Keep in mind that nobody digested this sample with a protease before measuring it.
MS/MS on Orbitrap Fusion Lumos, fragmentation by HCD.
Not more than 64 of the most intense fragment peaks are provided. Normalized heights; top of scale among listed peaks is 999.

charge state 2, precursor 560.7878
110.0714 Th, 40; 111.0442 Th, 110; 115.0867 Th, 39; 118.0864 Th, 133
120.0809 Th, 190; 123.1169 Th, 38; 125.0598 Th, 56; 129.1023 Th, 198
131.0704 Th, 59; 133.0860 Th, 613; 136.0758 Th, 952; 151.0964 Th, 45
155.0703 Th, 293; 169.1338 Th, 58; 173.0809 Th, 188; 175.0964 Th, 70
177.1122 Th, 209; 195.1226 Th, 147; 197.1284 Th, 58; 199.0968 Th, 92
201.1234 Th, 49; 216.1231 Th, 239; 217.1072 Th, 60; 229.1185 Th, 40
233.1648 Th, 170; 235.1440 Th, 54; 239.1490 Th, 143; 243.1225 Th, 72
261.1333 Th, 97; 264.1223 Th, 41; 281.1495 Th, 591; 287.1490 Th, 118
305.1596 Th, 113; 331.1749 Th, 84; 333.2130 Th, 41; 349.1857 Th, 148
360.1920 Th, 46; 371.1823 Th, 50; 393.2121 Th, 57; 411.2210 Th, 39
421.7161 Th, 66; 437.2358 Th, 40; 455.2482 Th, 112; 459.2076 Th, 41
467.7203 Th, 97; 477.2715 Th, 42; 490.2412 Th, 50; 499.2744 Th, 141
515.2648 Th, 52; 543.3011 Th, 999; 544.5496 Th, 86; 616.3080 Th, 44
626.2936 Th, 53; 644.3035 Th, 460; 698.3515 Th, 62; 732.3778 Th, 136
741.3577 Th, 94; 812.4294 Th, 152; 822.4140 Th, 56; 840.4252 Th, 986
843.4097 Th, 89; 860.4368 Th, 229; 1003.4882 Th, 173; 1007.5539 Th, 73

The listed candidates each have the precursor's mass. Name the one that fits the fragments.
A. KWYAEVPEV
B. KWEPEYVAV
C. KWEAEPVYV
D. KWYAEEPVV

Best fit: C

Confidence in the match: 0.99
Marked peaks: 118.0864 (y1), 136.0758 (imm. Y), 281.1495 (y2), 360.1920 (int PVY), 371.1823 (b6 2+), 477.2715 (y4), 515.2648 (b4), 616.3080 (a5), 626.2936 (b5-H2O), 644.3035 (b5), 741.3577 (b6), 812.4294 (a7), 822.4140 (b7-H2O), 840.4252 (b7), 1003.4882 (b8)